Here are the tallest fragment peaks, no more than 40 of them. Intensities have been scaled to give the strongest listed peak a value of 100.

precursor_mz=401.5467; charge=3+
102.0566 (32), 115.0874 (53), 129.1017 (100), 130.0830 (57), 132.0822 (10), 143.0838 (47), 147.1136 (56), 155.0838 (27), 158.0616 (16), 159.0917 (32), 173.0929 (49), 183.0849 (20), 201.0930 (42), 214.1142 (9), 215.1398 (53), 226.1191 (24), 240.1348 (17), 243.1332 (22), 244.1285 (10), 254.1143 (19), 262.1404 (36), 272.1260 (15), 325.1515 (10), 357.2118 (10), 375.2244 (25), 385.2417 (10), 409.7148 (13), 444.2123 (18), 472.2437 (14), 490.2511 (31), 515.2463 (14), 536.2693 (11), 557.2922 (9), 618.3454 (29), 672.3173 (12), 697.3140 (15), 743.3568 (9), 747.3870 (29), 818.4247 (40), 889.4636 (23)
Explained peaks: [(147.1136, "y1 +K"), (262.1404, "y2 +D"), (375.2244, "y3 +I"), (490.2511, "y4 +D"), (618.3454, "y5 +K"), (747.3870, "y6 +E"), (818.4247, "y7 +A"), (409.7148, "y7^2+"), (889.4636, "y8 +A"), (243.1332, "b2 +IE"), (129.1017, "y1-18"), (244.1285, "y2-18"), (357.2118, "y3-18"), (472.2437, "y4-18"), (536.2693, "y10-18^2+"), (215.1398, "a2"), (254.1143, "internal-EAA-18"), (272.1260, "internal-EAA"), (444.2123, "internal-AEKD")]
Match: IEAAAEKDIDK
Confidence: confident
Competing matches: none in contention
Modified residues: none
Molecular formula: C51H87N13O20
Calculated monoisotopic mass: 1201.6190 Da
Bond coverage: 9 of 10
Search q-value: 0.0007
Observed mass: 1201.618 Da

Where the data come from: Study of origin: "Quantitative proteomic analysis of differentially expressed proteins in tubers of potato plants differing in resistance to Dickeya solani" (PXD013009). The origin of the sample is Solanum tuberosum. Recorded for this sample: material: tuber tissue. Proteolytic enzyme: trypsin. Acquisition was done on Q Exactive.